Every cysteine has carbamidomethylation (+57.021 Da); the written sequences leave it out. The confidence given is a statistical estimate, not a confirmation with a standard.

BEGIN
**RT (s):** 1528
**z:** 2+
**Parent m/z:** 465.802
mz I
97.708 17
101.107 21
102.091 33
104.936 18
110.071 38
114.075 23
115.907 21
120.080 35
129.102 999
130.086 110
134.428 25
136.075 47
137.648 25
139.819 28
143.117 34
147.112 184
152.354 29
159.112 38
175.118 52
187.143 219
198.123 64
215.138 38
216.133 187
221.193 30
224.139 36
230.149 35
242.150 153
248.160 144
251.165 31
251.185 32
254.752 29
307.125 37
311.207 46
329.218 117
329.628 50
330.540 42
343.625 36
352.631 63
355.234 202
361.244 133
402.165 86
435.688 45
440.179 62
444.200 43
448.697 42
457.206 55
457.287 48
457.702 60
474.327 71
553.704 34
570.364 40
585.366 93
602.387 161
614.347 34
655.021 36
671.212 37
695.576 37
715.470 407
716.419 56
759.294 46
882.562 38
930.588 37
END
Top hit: SKIQLLTK (confidence 99%)
PTMs: none
Elemental formula: C42H79N11O12
Calculated mass: 929.5910 Da
Protein match: Aldo/keto reductase (Fjoh_4616, A5FAZ9)
Organism: Flavobacterium johnsoniae
Precursor neutral mass: 929.589 Da
Order taken from the database: S1-K2
Peak assignments: 101.11 [Imm-K]; 129.10 [y1-18]; 130.09 [y1-17]; 147.11 [y1]; 198.12 [b2-18]; 216.13 [b2]; 230.15 [y2-18]; 248.16 [y2]; 311.21 [b3-18]; 329.22 [b3]; 355.23 [int. IQL]; 361.24 [y3]; 457.29 [p-17(2+)]; 474.33 [y4]; 570.36 [b5]; 602.39 [y5]; 715.47 [y6]

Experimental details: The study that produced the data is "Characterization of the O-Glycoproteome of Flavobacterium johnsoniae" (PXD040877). Origin (species): Flavobacterium johnsoniae UW101. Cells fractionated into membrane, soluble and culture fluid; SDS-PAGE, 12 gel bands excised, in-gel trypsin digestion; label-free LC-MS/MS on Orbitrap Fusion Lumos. Digested with trypsin. What were the spectra measured on? Orbitrap Fusion Lumos.